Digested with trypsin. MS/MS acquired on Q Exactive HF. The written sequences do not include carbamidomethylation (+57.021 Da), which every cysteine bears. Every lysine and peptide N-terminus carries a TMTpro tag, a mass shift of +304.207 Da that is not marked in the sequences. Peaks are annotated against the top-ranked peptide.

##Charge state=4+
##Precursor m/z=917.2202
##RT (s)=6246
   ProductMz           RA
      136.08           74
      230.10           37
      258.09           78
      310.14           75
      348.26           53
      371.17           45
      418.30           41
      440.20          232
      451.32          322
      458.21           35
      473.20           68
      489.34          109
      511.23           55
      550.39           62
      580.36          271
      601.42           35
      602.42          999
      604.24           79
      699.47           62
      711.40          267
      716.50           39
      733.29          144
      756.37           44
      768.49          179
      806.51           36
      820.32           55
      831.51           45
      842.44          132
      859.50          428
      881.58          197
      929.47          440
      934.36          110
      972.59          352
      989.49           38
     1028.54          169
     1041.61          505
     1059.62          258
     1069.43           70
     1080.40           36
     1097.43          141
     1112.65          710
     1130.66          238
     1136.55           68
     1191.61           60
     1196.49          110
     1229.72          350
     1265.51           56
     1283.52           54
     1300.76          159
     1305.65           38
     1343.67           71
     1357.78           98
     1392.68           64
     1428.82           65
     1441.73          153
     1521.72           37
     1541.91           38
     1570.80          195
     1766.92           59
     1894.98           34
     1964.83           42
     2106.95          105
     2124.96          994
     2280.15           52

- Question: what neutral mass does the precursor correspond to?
  Taking the proton mass 1.00728 off the m/z and then multiplying by 4 gives 3664.852 Da.

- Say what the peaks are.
  y1 = 451.32 | y2 = 580.36 | y3 = 711.40 | y4 = 842.44 | y5 = 929.47 | y6 = 1028.54 | y7 = 1191.61 | y8 = 1305.65 | y9 = 1392.68 | y10 = 1521.72 | y15 = 2124.96 | b1 = 418.30 | b2 = 489.34 | b3 = 602.42 | b4 = 699.47 | b5 = 859.50 | b6 = 972.59 | b7 = 1059.62 | b8 = 1130.66 | b9 = 1229.72 | b10 = 1300.76 | b11 = 1357.78 | b12 = 1428.82 | b13 = 1541.91 | y15-H2O = 2106.95 | b7-H2O = 1041.61 | b8-H2O = 1112.65 | a5 = 831.51 | internal-PC-CO = 230.10 | internal-PC = 258.09 | internal-PPD = 310.14 | internal-LPC = 371.17 | internal-PCLS = 458.21 | internal-PPDY = 473.20 | internal-PPDYM = 604.24 | internal-PPDYME = 733.29 | imm Y = 136.08

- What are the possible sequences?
  LALPCLSAVAGALPPDYMESNYVSMMEK
Est. probability: 99%

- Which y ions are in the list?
  y1, y2, y3, y4, y5, y6, y7, y8, y9, y10 and y15.

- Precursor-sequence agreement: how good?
  The calculated m/z comes out at 917.2200, for an error of +0.2 ppm.

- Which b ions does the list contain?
  b1, b2, b3, b4, b5, b6, b7, b8, b9, b10, b11, b12 and b13.